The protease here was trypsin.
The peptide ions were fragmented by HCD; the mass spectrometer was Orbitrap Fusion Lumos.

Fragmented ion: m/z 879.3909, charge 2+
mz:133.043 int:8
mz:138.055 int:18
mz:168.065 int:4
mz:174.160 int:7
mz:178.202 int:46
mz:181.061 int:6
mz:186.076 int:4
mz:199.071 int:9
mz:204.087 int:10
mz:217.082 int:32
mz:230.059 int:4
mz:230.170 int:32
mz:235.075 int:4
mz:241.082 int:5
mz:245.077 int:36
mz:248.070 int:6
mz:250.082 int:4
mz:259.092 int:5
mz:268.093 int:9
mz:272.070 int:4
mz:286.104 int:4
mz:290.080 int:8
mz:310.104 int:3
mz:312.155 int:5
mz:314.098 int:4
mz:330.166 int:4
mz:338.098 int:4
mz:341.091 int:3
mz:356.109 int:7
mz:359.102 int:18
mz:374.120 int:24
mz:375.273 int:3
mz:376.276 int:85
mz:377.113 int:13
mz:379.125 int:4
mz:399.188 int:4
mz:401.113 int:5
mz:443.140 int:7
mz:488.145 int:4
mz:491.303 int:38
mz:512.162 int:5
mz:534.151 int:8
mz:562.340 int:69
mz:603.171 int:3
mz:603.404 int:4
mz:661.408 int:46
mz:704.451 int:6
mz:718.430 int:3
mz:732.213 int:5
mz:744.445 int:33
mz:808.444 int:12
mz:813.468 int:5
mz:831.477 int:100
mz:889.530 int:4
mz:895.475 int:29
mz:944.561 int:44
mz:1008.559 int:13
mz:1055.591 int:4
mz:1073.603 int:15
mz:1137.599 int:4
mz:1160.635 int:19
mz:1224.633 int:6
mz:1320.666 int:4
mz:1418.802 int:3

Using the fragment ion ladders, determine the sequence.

Converting the precursor at m/z 879.3909 (2+) to neutral mass gives 1756.767 Da.

y series read C-terminus first; origin at water plus a proton (19.018):
y1 376.276: +357.258 = K(+229.16)
y2 491.303: +115.027 = D
y3 562.340: +71.037 = A
y4 661.408: +99.068 = V
y5 808.444: +147.036 = M(+15.99)
y6 895.475: +87.031 = S
y7 1008.559: +113.084 = L/I
y8 1137.599: +129.040 = E
y9 1224.633: +87.034 = S
Whole peptide (MH+) minus the last y ion: 533.14 = residues not identified by this step

b ions read from the N-terminal end; the starting point is a proton (1.007):
b2 245.077: +244.070 = possibly D + E, or M(+15.99) + P (order not shown)
b3 374.120: +129.043 = E
b4 534.151: +160.031 = C(+57.02)

What the steps support is (244.070 Da)EC[Carbamidomethyl]SELSM[Oxidation]VADK[TMT6plex]; they leave the rest open. I and L are not distinguished.

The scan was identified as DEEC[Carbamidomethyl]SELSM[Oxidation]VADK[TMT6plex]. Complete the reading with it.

DE accounts for the 244.070 gap (calc. 244.070).
Calculated mass 1756.770 Da; observed 1756.767 Da.

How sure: 99%
Annotated peaks: 376.276 -> y1 | 491.303 -> y2 | 562.340 -> y3 | 661.408 -> y4 | 808.444 -> y5 | 895.475 -> y6 | 1008.559 -> y7 | 1137.599 -> y8 | 1224.633 -> y9 | 245.077 -> b2 | 374.120 -> b3 | 534.151 -> b4 | 744.445 -> y5-CH4SO | 831.477 -> y6-CH4SO | 944.561 -> y7-CH4SO | 1073.603 -> y8-CH4SO | 1160.635 -> y9-CH4SO | 1320.666 -> y10-CH4SO | 356.109 -> b3-H2O | 603.171 -> b5-H2O | 732.213 -> b6-H2O | 217.082 -> a2 | 230.059 -> int C[Carbamidomethyl]S-H2O | 235.075 -> int SM[Oxidation] | 241.082 -> int EE-H2O | 248.070 -> int C[Carbamidomethyl]S | 259.092 -> int EE | 272.070 -> int EC[Carbamidomethyl]-H2O | 290.080 -> int EC[Carbamidomethyl] | 312.155 -> int SEL-H2O | 330.166 -> int SEL | 359.102 -> int EC[Carbamidomethyl]S-H2O | 377.113 -> int EC[Carbamidomethyl]S | 133.043 -> C(cam) immonium | 230.170 -> tag ion